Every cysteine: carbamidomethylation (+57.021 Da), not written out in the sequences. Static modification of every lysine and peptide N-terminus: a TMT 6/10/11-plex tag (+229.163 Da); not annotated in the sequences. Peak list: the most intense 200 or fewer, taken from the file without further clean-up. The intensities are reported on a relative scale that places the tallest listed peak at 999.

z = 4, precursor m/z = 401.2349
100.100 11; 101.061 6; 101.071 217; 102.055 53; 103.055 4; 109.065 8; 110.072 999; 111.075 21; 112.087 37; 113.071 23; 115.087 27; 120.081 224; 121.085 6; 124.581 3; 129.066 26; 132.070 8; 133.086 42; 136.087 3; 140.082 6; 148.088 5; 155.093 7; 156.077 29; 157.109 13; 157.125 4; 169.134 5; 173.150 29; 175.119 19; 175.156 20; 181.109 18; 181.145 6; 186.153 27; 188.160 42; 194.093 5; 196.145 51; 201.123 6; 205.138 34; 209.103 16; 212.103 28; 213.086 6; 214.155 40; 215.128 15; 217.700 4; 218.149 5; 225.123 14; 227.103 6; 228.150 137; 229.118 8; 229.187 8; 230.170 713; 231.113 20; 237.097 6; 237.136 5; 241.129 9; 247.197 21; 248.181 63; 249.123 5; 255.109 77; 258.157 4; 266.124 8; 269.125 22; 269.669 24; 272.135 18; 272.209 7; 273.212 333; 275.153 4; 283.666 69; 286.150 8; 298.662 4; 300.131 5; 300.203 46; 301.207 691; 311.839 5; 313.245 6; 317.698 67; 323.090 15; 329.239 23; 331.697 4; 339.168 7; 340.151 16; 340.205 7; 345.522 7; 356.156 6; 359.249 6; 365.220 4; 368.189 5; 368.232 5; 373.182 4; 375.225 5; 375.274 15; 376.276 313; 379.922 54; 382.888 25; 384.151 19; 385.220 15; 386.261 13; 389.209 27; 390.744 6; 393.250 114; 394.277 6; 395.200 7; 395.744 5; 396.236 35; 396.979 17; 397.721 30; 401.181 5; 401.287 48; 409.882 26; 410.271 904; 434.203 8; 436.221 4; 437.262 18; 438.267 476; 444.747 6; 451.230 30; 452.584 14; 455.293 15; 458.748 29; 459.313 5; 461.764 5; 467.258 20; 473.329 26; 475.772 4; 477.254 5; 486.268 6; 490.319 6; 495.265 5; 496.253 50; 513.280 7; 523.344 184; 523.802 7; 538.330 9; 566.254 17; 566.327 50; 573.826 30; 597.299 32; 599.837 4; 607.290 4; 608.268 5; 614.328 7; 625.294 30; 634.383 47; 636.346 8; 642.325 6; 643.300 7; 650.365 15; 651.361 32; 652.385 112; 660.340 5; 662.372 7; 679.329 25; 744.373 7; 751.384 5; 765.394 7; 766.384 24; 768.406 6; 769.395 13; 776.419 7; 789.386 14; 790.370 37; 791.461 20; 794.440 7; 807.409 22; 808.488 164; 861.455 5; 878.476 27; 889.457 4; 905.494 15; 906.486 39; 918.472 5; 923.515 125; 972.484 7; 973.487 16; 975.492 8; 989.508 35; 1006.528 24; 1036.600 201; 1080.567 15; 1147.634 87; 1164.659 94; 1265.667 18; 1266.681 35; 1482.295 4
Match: AHQIDREFK (very high, 99%)
Modifications: only the fixed ones | Elemental formula: C66[13C]8H118N18[15N]2O19 | Calculated monoisotopic mass: 1600.9091 Da | Protein match: Acyl-CoA dehydrogenase family member 11 (ACAD11, Q709F0) | Location: 81-89 | Protein's organism: Homo sapiens | Residues whose order the peaks leave open: none
Assigned peaks: 376.276 (y1 +K), 523.344 (y2 +F), 652.385 (y3 +E), 808.488 (y4 +R), 923.515 (y5 +D), 1036.600 (y6 +I), 1164.659 (y7 +Q), 651.361 (y8^2 +H), 301.207 (b1 +A), 438.267 (b2 +H), 566.327 (b3 +Q), 283.666 (b3^2), 340.205 (b4^2 +I), 794.440 (b5 +D), 397.721 (b5^2), 475.772 (b6^2 +R), 359.249 (y1-17), 791.461 (y4-17), 395.744 (y4-18^2), 396.236 (y4-17^2), 906.486 (y5-17), 1147.634 (y7-17), 573.826 (y7-18^2), 275.153 (b3-17^2), 331.697 (b4-17^2), 776.419 (b5-18), 389.209 (b5-17^2), 467.258 (b6-17^2), 273.212 (a1), 410.271 (a2), 538.330 (a3), 396.979 (p-17^4), 201.123 (internal ID-28), 229.118 (internal ID), 258.157 (internal RE-28), 266.124 (internal HQ), 272.135 (internal DR), 286.150 (internal RE), 385.220 (internal IDR), 401.181 (internal DRE), 513.280 (internal QIDR), 101.071 (immonium Q), 102.055 (immonium E), 110.072 (immonium H), 112.087 (immonium R-17), 120.081 (immonium F), 230.170 (cleaved tag), 111.075 (immonium H+i), 121.085 (immonium F+i)

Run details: Species: Homo sapiens. Lysate mix (HEK293, K-562, placenta, HepG2) incubated with kinobeads and inhibitor dose series (30 uM start, 5-fold dilution); TMT labelled, no offline fractionation, Orbitrap LC-MS/MS. Sample details: material: lysate mix of HEK293, K-562, HepG2 cells and placenta; method: kinobeads pull-down, TMT labelled. Digestion protease: trypsin.